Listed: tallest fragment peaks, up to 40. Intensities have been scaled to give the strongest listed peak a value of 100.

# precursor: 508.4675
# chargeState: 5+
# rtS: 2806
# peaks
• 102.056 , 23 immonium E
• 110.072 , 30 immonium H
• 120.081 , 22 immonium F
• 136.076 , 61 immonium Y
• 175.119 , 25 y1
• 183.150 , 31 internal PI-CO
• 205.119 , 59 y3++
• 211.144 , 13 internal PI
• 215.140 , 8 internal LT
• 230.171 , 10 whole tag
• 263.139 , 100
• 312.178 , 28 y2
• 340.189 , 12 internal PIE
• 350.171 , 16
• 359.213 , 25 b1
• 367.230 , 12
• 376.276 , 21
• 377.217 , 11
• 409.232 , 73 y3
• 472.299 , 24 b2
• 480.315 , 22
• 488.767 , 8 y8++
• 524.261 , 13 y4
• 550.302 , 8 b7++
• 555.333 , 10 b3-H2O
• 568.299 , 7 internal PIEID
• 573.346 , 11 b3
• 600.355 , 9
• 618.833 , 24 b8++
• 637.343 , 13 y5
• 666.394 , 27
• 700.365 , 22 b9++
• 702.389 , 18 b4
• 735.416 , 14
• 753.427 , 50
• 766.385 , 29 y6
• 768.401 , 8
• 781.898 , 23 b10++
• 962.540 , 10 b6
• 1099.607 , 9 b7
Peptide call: [TMT6plex]-ELTELFHHYYPIEIDPHR
Posterior probability: 99%
Also possible: none
Mods: a TMT 6/10/11-plex tag on the N-terminus | Monoisotopic mass: 2537.2906 Da | Mass error: +4.1 ppm | Bonds covered: 15 of 17 | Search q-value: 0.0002 | Precursor neutral mass: 2537.301 Da

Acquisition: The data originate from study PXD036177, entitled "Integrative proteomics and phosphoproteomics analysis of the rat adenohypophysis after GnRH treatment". Organism of origin: Rattus norvegicus. Sample conditions: material: adenohypophysis; multiplexed conditions: negative control and GnRH (gonadorelin) treated. Protease: trypsin. Acquisition: HCD on Q Exactive HF.